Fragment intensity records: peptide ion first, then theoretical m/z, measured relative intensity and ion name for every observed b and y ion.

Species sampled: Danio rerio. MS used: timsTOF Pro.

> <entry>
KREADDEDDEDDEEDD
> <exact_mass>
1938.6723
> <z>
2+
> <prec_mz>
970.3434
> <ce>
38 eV
    Ion m/z  norm. int.  Annotation
    378.114         646          y3
    414.246         323          b3
    485.283         323          b4
    507.157         338          y4
    622.184         323          y5
    715.337         338          b6
    844.380         508          b7
    866.253         400          y7
    959.406         185          b8
   1074.433         154          b9
   1433.530        1000         b12

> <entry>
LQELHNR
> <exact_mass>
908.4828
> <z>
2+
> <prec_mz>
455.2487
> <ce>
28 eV
    Ion m/z  norm. int.  Annotation
    242.150         259          b2
    289.162         175          y2
    371.193         127          b3
    426.221         772          y3
    539.305         640          y4
    621.336         243          b5
    668.347        1000          y5
    735.378          63          b6
    796.406          58          y6

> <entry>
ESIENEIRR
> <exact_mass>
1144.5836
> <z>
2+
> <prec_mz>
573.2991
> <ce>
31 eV
    Ion m/z  norm. int.  Annotation
    217.082          56          b2
    330.166          27          b3
    331.220         112          y2
    444.304          29          y3
    459.209          22          b4
    573.251         171          b5
    573.347        1000          y4
    687.390         124          y5
    702.294         139          b6
    816.432         151          y6
    929.516          63          y7
    971.479          81          b8
   1016.548          54          y8

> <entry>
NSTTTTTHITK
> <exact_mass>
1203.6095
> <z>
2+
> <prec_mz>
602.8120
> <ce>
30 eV
    Ion m/z  norm. int.  Annotation
    303.130         365          b3
    361.245        1000          y3
    498.303         347          y4
    505.225         398          b5
    599.351         229          y5
    700.399         186          y6
    707.321         339          b7
    801.446         280          y7
    844.380         195          b8
    902.494         636          y8
    957.464          76          b9
   1003.542         237          y9
   1058.511          93         b10
   1090.574         212         y10

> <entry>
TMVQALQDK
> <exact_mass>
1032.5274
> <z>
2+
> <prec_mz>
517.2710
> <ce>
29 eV
    Ion m/z  norm. int.  Annotation
    233.095         371          b2
    262.140         144          y2
    390.198         380          y3
    460.222         249          b4
    503.282         502          y4
    531.260         214          b5
    574.320         751          y5
    644.344          52          b6
    702.378         367          y6
    801.446        1000          y7
    932.487         210          y8